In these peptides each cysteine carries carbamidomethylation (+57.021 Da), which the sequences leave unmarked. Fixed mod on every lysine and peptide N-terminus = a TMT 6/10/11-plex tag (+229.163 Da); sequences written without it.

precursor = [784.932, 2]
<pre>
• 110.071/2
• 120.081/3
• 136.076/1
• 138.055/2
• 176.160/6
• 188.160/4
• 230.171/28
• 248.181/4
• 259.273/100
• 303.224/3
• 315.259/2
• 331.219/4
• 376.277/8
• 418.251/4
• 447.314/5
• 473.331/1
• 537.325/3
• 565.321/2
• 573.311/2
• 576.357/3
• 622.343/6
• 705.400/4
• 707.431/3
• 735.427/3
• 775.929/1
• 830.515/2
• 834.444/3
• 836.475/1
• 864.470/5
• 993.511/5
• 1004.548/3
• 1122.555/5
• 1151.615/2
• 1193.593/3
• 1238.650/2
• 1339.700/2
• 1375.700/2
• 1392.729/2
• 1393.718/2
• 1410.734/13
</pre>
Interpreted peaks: cleaved tag at 230.171, y1 at 376.277, b4 at 622.343, b6 at 864.470, y2 at 447.314, b8 at 1122.555, b7 at 993.511, y4 at 705.400, b1 at 331.219, b2 at 418.251, b5 at 735.427, y5 at 834.444, F immonium at 120.081, y3 at 576.357, a3 at 537.325, a5 at 707.431, y7 at 1004.548, a1 at 303.224, b9 at 1193.593, y9 at 1238.650, b3 at 565.321, y8 at 1151.615, a6 at 836.475, precursor-H2O²⁺ at 775.929
Top hit: TSFGLEEEAK 0.99
Mods: only the fixed ones
Formula: C64[13C]8H115N13[15N]2O23
Theoretical neutral mass: 1567.8499 Da
Explained intensity: 43%
Bonds covered: 9 of 9
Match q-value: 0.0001
Source protein: 3-isopropylmalate dehydrogenase (leuB, P05645)
Position in protein: 308-317

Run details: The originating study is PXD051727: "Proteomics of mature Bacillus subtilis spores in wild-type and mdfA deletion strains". Source organism: Bacillus subtilis PY79. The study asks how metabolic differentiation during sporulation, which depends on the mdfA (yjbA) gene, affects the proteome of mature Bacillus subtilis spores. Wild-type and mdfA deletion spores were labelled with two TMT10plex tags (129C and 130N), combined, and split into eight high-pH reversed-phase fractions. The sample: strain: PY79; material: mature spores; extract: high pH reversed-phase peptide fraction; fraction: 3. Cleaved with trypsin. Tandem mass spectra were obtained on Orbitrap Fusion.